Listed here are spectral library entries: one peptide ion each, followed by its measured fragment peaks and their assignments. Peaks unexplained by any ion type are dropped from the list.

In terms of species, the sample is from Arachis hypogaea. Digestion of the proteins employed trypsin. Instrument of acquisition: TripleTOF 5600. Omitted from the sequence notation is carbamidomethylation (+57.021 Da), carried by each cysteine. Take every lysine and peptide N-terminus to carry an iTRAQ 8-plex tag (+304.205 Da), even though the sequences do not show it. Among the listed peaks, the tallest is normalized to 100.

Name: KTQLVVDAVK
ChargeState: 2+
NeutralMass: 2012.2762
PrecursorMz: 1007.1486
No.       ProductMz rel_int   label
1         451.326   57        y1
2         550.392   27        y2
3         621.423   100       y3
4         736.446   23        y4
5         737.524   23        b1
6         1079.697  41        b4
7         1175.719  17        y8
8         1178.781  42        b5
9         1276.781  33        y9
10        1392.843  57        b7
11        1463.913  45        b8
Confidence in the match: very high

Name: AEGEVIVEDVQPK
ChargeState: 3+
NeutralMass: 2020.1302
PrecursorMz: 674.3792
No.       ProductMz rel_int   label
1         227.065   6         int ED-H2O
2         228.134   5         int VQ
3         229.120   12        int EV
4         245.078   8         int ED
5         344.144   18        int VED
6         451.316   37        y1
7         505.287   21        b2
8         548.369   100       y2
9         562.308   8         b3
10        659.412   14        y3-NH3
11        663.355   15        a4
12        691.349   96        b4
13        790.426   8         b5
14        875.515   6         a6
15        903.507   89        b6
16        1002.532  6         y6-NH3
17        1002.583  9         b7
18        1131.624  7         b8
19        1246.635  15        b9
Confidence in the match: very high

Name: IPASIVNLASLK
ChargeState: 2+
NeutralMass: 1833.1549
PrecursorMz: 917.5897
No.       ProductMz rel_int   label
1         390.296   14        a1
2         418.298   100       b1
3         451.315   39        y1
4         564.401   11        y2
5         651.440   14        y3
6         722.468   14        y4
7         949.581   12        y6
8         1048.672  11        y7
9         1416.873  24        y11
Confidence in the match: very high

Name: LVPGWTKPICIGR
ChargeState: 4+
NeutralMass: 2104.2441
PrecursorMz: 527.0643
No.       ProductMz rel_int   label
1         127.088   4         int PG-CO
2         155.081   7         int PG
3         159.093   45        imm W
4         175.121   12        y1
5         211.145   7         int PI
6         246.129   13        int IC-CO
7         274.120   7         int IC
8         341.159   6         int PGW
9         371.177   18        int PIC
10        390.301   14        a1
11        418.296   100       b1
12        505.255   12        y4
13        517.358   27        b2
14        715.393   93        y6
15        1147.700  7         y7
16        1491.835  5         y10
Confidence in the match: very high

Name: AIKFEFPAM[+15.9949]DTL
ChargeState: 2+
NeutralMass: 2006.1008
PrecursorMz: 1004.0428
No.       ProductMz rel_int   label
1         305.213   37        whole tag
2         316.128   15        int PAM[+15.9949]
3         376.246   100       b1
4         489.334   58        b2
5         645.291   18        y6-H2O
6         663.293   91        y6
7         672.913   30        b6^2+
8         721.432   19        b7^2+
9         756.948   30        b8^2+
10        810.363   25        y7
11        830.480   17        b9^2+
12        887.990   43        b10^2+
13        921.631   45        b3
14        938.503   35        b11^2+
15        995.037   16        p-H2O^2+
16        1169.740  21        a5
17        1197.755  32        b5
18        1344.804  56        b6
19        1595.935  15        b9-CH4SO
20        1659.898  19        b9
21        1710.951  60        b10-CH4SO
Confidence in the match: very high